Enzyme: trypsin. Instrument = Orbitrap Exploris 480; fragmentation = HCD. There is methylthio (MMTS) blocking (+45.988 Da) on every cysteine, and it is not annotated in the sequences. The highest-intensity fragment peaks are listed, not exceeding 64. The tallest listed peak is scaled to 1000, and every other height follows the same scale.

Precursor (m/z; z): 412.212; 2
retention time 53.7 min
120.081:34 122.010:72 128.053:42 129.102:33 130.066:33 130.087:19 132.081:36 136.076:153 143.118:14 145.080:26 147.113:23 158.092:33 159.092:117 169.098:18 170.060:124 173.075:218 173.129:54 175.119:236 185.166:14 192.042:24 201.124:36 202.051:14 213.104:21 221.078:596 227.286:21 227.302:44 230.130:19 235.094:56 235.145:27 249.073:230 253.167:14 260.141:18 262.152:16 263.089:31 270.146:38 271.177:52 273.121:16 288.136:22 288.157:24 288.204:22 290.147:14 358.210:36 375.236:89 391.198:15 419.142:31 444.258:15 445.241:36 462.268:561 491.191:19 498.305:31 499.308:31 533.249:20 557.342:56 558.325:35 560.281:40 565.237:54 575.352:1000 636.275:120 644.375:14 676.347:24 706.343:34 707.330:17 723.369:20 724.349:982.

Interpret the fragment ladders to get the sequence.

Precursor neutral mass is 822.409 Da (m/z 412.212, charge state 2+).

y ladder, read from the C-terminal end, beginning with water plus a proton (19.018):
y1 175.119: +156.101 = R
y2 288.204: +113.085 = L/I
y3 375.236: +87.032 = S
y4 462.268: +87.032 = S
y5 575.352: +113.084 = L/I
y6 724.349: +148.997 = C(+45.99)
Taking the last y ion from MH+ leaves 99.07 = V

The matched peptide is VCLSSIR, calculated mass 822.409 Da. Note that the steps do not separate L from I.

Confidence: high
Fragment assignments: 158.09 -> y1-17, 173.13 -> internal-LS-28, 175.12 -> y1, 201.12 -> internal-LS, 221.08 -> a2, 235.09 -> internal-CL-28, 249.07 -> b2, 263.09 -> internal-CL, 270.15 -> internal-LSS-18, 271.18 -> y2-17, 288.16 -> internal-LSS, 288.20 -> y2, 358.21 -> y3-17, 375.24 -> y3, 444.26 -> y4-18, 445.24 -> y4-17, 462.27 -> y4, 557.34 -> y5-18, 558.33 -> y5-17, 575.35 -> y5, 706.34 -> y6-18, 707.33 -> y6-17, 724.35 -> y6